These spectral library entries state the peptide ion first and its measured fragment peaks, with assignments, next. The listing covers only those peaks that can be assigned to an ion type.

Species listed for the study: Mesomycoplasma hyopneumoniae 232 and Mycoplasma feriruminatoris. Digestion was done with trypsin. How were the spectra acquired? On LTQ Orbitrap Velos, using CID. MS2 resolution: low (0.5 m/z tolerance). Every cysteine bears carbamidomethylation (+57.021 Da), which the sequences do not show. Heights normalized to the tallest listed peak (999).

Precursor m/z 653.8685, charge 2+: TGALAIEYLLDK
230.1(129) = b3+
262.1(103) = y2+
315.2(82) = a4+
343.2(129) = b4+
375.1(147) = y3+
386.2(97) = a5+
396.1(291) = b5-H2O+
414.3(308) = b5+
415.2(65) = b5+ 13C
488.3(155) = y4+
499.3(67) = a6+
509.3(144) = b6-H2O+
527.3(201) = b6+
780.4(740) = y6+
781.3(255) = y6+ 13C
801.5(61) = b8-H2O+
819.3(116) = b8+
820.5(63) = b8+ 13C
893.5(999) = y7+
894.5(313) = y7+ 13C
932.5(138) = b9+
933.5(61) = b9+ 13C
964.5(844) = y8+
965.5(321) = y8+ 13C
1045.7(163) = b10+
1046.7(73) = b10+ 13C
1077.6(235) = y9+
1078.7(165) = y9+ 13C
1160.6(67) = b11+
Match confidence: high

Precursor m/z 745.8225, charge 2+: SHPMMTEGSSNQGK
225.0(145) = b2+
446.2(47) = y4+
584.2(84) = b5+
633.9(485) = y12++
677.1(163) = y7+
678.2(63) = y7+ 13C
702.3(83) = y13++
806.4(71) = y8+
814.3(47) = b7+
907.4(201) = y9+
908.4(90) = y9+ 13C
1038.6(110) = y10+
1039.4(58) = y10+ 13C
1169.5(42) = y11+
1266.5(999) = y12+
1267.5(555) = y12+ 13C
Match confidence: high

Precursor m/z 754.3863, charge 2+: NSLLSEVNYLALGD
304.1(87) = y3+
315.1(85) = b3+
375.2(173) = y4+
428.2(84) = b4+
488.2(192) = y5+
626.4(90) = b6-H2O+
644.3(101) = b6+
651.5(159) = y6+
725.3(164) = b7-H2O+
765.3(158) = y7+
857.5(174) = b8+
864.5(324) = y8+
993.5(123) = y9+
1003.5(119) = b9-NH3+
1020.5(338) = b9+
1080.6(300) = y10+
1133.7(508) = b10+
1193.6(72) = y11+
1204.6(999) = b11+
1317.8(348) = b12+
Match confidence: high

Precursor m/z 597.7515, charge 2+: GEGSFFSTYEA
201.1(85) = y2-H2O+
382.2(137) = y3+
460.1(248) = b5-H2O+
478.3(201) = b5+
483.3(122) = y4+
552.3(377) = y5-H2O+
570.3(752) = y5+
607.3(405) = b6-H2O+
625.3(999) = b6+
712.4(111) = b7+
717.3(607) = y6+
795.4(84) = b8-H2O+
813.4(169) = b8+
864.4(96) = y7+
976.4(316) = b9+
1105.5(630) = b10+
Match confidence: high